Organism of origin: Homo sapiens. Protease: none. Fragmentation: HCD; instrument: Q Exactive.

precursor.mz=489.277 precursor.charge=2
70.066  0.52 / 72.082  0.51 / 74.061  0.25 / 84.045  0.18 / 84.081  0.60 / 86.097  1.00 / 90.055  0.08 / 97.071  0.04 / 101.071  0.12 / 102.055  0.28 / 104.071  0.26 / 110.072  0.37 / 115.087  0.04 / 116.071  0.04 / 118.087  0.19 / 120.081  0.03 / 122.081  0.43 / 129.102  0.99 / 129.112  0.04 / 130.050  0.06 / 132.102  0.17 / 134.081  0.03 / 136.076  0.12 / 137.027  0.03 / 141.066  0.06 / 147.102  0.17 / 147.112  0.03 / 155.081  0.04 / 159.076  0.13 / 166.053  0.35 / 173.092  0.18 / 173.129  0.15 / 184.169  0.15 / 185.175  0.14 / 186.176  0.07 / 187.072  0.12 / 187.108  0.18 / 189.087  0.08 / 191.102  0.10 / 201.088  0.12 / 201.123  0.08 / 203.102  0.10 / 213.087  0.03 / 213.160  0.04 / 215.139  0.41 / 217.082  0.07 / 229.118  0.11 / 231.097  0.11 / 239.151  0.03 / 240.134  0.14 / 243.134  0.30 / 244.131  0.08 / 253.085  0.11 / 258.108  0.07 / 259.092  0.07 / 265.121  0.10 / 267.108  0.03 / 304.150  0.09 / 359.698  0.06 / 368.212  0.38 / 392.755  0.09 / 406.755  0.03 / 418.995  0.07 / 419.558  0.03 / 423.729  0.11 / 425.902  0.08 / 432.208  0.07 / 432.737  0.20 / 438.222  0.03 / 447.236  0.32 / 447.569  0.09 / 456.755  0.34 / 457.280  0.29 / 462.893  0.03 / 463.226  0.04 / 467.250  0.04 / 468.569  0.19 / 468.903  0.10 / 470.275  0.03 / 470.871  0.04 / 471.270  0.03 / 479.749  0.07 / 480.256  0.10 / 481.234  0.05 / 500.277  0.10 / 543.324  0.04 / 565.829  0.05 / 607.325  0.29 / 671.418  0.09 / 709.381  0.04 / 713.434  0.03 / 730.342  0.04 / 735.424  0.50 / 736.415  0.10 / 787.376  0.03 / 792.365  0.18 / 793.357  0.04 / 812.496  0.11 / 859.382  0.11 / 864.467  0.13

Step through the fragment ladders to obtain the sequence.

The precursor m/z of 489.277 at charge 2+ translates to a neutral mass of 976.539 Da.

y series, read from the C-terminus, starting from water plus a proton (19.018):
y1 166.053: +147.035 = M(+15.99)
y2 265.121: +99.068 = V
y(n) 607.325: +342.204 = a gap that this step does not resolve
y(n) 735.424: +128.099 = K
y(n) 864.467: +129.043 = E
Gap between the last y ion and the whole peptide (MH+): 113.08 = L/I

The b series is read from the N-terminus and starts from a proton (1.007):
b2 243.134: +242.127 = possibly E + L/I, or K + N (order not shown)
b(n) 713.434: +470.300 = a gap that this step does not resolve
b(n) 812.496: +99.062 = V
Step from the last b ion to MH+ less water: 147.04 = M(+15.99)

That gives LEK[342.204 Da]VM(ox); these steps do not settle the rest. Any L could be I.

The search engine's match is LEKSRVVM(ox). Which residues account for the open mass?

342.204 Da is SRV, whose residues add up to 342.202.
The peptide's calculated mass is 976.538 Da.

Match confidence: 0.99
Peak assignments:
72.082: immonium V
84.045: immonium E-18
84.081: immonium K-17
86.097: immonium L/I
102.055: immonium E
166.053: y1
201.123: y2-64
215.139: a2
243.134: b2
265.121: y2
359.698: y6-17^2
368.212: y6^2
406.755: b7^2
423.729: y7-18^2
432.737: y7^2
457.280: precursor-64^2
543.324: y5-64
607.325: y5
671.418: y6-64
713.434: b6
735.424: y6
812.496: b7
864.467: y7